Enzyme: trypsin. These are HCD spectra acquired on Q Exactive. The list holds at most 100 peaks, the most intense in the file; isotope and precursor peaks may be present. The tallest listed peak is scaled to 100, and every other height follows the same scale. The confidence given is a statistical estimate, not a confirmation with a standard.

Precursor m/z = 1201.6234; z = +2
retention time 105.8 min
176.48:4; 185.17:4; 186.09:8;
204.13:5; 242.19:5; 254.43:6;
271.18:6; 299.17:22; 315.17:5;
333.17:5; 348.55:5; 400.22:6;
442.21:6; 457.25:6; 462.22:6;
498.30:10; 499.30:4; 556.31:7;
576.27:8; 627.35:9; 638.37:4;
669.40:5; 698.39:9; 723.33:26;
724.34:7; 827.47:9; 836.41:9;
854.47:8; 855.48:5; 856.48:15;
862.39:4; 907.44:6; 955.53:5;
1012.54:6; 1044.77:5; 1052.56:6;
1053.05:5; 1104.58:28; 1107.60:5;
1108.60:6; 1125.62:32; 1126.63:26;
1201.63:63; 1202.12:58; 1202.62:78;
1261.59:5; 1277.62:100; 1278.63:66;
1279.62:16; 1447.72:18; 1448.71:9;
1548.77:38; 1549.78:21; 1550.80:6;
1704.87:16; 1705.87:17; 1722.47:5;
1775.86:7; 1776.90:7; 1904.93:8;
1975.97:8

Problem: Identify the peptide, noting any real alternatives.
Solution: NALKAEAGVTGIPC(cam)LAIFNEEGK [0.99]

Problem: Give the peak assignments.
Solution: 186.09 -> b2 | 204.13 -> y2 | 242.19 -> internal-LK | 271.18 -> a3 | 299.17 -> b3 | 315.17 -> y3-H2O | 333.17 -> y3 | 400.22 -> internal-KAEA | 442.21 -> internal-PC(cam)LA | 462.22 -> y4 | 498.30 -> b5 | 576.27 -> y5 | 627.35 -> b6 | 698.39 -> b7 | 723.33 -> y6 | 836.41 -> y7 | 854.47 -> b9 | 855.48 -> b9 M+1 | 907.44 -> y8 | 955.53 -> b10 | 1012.54 -> b11 | 1107.60 -> b12-H2O | 1108.60 -> b12-NH3 | 1125.62 -> b12 | 1277.62 -> y11 | 1278.63 -> y11 M+1 | 1447.72 -> y13 | 1448.71 -> y13 M+1 | 1548.77 -> y14 | 1549.78 -> y14 M+1 | 1704.87 -> y16 | 1705.87 -> y16 M+1 | 1775.86 -> y17 | 1904.93 -> y18 | 1975.97 -> y19

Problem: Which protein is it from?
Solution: Thioredoxin domain-containing protein (NEMVEDRAFT_v1g246117, A7SM08), residues 109 to 131.

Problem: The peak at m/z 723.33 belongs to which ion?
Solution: m/z 723.33: y6, the last 6 residues (FNEEGK), charge 1+.